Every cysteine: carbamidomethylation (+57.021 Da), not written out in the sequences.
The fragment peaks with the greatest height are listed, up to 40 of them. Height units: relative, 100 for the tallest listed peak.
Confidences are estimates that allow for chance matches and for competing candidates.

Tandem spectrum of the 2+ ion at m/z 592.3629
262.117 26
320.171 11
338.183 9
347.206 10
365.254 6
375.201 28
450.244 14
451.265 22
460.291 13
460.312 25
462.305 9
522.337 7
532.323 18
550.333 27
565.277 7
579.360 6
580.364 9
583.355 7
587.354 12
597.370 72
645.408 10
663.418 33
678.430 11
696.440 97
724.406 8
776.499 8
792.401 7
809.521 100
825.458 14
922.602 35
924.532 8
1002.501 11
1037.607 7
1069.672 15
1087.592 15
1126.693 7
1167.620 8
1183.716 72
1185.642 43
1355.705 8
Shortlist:
#1 GGFLLVHTVLK [confident]
Mods: none | Molecular formula: C57H94N14O13 | Calculated mass: 1182.7125 Da | Explained intensity: 70% | Backbone bonds with an ion: 10 of 10 | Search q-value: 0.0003 | Protein: Fatty acid synthase (Fasn, P19096) | Species: Mus musculus | Observed mass: 1182.711 Da | Cleavage: one end was not made by the enzyme | Residues whose order the peaks leave open: none
Peaks accounted for:
- b3, 262.12
- VHT-H2O internal, 320.17
- VHT internal, 338.18
- a4, 347.21
- b4, 375.20
- LVHT internal, 451.27
- y4, 460.31
- y5-H2O, 579.36
- precursor-H2O^2, 583.36
- b6, 587.35
- y5, 597.37
- y6-H2O, 678.43
- y6, 696.44
- b7, 724.41
- y7, 809.52
- b8, 825.46
- y8, 922.60
- b9, 924.53
- b10, 1037.61
- y9, 1069.67
- y10, 1126.69
- precursor, 1183.72

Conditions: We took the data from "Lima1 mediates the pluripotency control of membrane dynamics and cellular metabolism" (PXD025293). The sample analysed here came from Mus musculus. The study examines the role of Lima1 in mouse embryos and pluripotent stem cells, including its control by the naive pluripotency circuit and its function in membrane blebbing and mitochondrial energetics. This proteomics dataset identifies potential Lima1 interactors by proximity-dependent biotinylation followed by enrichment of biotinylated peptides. The sample: treatment: proximity-dependent biotinylation of Lima1 interactors; extract: anti-biotin antibody enrichment of biotinylated peptides. Proteins were subjected to digestion with trypsin. MS used: timsTOF Pro. Fragments with a clear isotope pattern were recalculated as singly charged ions.